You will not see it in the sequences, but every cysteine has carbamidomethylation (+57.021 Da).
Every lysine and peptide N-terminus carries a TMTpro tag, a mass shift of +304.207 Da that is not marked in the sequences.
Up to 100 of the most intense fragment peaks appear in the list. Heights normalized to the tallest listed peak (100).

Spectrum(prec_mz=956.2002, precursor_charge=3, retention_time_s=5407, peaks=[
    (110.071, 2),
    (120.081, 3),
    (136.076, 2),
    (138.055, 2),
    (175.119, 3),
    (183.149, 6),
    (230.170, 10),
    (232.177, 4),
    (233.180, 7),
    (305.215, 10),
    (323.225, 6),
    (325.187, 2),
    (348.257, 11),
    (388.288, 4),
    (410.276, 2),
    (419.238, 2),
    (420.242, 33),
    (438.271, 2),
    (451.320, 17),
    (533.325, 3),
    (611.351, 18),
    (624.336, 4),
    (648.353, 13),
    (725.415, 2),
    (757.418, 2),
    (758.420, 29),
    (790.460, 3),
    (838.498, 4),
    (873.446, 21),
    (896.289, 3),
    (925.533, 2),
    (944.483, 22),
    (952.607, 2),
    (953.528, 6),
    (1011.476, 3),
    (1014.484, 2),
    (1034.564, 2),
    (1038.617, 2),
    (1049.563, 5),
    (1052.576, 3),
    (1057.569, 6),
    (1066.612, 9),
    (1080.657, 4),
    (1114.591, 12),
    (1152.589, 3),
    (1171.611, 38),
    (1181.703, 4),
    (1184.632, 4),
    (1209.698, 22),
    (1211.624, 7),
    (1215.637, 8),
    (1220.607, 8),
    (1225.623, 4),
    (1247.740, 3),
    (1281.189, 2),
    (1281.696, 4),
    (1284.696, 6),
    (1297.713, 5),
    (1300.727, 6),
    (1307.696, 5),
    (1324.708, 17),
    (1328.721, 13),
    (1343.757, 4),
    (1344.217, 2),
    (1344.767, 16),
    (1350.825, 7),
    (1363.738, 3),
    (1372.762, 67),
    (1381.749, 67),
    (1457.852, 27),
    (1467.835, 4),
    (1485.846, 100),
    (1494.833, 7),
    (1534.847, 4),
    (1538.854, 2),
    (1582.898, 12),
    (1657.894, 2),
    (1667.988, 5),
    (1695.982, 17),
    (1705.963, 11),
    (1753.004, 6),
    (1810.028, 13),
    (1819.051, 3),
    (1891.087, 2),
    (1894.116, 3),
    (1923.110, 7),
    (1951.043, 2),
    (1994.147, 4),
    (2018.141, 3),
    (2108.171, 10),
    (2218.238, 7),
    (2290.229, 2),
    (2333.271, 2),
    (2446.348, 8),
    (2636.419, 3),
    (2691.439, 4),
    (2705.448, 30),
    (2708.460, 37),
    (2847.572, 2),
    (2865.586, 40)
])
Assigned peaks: 120.08 Imm-F, 136.08 Imm-Y, 305.22 intact tag, 325.19 PIGG internal, 420.24 b1, 438.27 PIGGL internal, 451.32 y1, 533.33 b2, 611.35 y2, 648.35 b3, 725.42 KEY internal, 758.42 y3, 790.46 LDKE internal, 838.50 KEYL internal, 873.45 y4, 944.48 y5, 1057.57 y6, 1080.66 b4, 1114.59 y7, 1171.61 y8, 1181.70 a5, 1209.70 b5, 1284.70 y9, 1344.77 a6, 1363.74 y10-H2O, 1372.76 b6, 1381.75 y10, 1457.85 a7, 1467.84 b7-H2O, 1485.85 b7, 1494.83 y11, 1582.90 b8, 1657.89 y12, 1667.99 a9, 1695.98 b9, 1753.00 b10, 1810.03 b11, 1923.11 b12, 1994.15 b13
Best match: N[Deamidated]LDKEYLPIGGLADFCK
How sure: high
Could also be: none close
Modifications: deamidation on N1
Chemical formula: C112[13C]21H211N23[15N]6O37S
Calculated monoisotopic mass: 2865.5768 Da
Intensity explained: 62%
Cleavages seen: 16 of 16
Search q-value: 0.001
Residues whose order the peaks leave open: none

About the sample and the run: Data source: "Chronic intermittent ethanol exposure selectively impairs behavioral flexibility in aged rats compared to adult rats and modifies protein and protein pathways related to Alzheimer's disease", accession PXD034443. Taxonomy: Rattus norvegicus. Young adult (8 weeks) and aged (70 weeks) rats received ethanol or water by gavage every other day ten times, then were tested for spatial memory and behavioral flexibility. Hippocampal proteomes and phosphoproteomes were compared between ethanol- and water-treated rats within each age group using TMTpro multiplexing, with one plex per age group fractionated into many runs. Conditions of this sample: material: hippocampus; time: aged (70 weeks old at start); tmt mix: ethanol gavage and water gavage rats; fraction: 6. Proteins were proteolysed with trypsin. These spectra were measured on Q Exactive HF.